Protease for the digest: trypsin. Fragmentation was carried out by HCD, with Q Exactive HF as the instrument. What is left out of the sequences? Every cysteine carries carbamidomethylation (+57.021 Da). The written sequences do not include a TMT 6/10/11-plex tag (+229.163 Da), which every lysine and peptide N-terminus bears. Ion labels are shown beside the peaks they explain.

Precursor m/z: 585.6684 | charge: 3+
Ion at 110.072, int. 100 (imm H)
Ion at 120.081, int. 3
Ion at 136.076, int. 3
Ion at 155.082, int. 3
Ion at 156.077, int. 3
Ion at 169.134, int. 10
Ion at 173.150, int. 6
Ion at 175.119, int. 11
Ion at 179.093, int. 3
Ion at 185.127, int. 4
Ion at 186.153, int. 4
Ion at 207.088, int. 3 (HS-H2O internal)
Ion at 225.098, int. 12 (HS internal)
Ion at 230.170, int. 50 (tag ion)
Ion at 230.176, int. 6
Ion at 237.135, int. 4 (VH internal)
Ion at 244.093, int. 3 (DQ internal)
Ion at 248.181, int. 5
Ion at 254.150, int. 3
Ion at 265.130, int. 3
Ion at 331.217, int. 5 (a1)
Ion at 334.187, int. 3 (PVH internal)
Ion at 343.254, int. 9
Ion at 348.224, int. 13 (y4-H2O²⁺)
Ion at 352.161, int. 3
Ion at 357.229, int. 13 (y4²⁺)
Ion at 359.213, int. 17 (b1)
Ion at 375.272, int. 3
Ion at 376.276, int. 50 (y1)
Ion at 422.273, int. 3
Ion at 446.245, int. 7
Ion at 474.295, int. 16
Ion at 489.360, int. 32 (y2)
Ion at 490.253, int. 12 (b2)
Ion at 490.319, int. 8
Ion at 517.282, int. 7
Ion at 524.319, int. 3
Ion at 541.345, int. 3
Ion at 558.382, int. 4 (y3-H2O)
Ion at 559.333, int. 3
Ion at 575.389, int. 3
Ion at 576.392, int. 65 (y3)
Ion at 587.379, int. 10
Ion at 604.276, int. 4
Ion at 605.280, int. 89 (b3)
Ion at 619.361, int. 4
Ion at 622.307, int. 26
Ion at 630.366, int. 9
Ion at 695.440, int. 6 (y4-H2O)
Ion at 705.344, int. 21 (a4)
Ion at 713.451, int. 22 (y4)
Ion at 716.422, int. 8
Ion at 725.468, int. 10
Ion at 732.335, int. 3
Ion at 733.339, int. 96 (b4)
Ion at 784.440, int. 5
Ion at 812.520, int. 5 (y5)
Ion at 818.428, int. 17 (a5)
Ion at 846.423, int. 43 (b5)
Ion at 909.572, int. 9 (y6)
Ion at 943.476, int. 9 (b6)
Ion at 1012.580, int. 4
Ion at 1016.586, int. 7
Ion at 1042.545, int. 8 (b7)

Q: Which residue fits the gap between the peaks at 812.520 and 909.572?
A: The distance between the peaks is 97.052, which fits the residue mass of proline (P), 97.053.

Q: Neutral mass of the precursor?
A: The neutral mass is 1753.983 Da, from (m/z − 1.00728) × 3.

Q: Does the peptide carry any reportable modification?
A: None to report.

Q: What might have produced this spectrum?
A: EMDQLPVHSIK
Confidence in the match: 0.99
Runners-up: none close

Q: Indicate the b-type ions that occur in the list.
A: b1, b2, b3, b4, b5, b6 and b7.

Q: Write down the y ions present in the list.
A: y1, y2, y3, y4, y5 and y6.

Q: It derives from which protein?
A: General transcription factor 3C polypeptide 4 (GTF3C4, Q9UKN8), residues 365 to 375.

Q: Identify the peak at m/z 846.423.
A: mz=846.423; ion=b5; description=the first 5 residues (EMDQL), charge 1+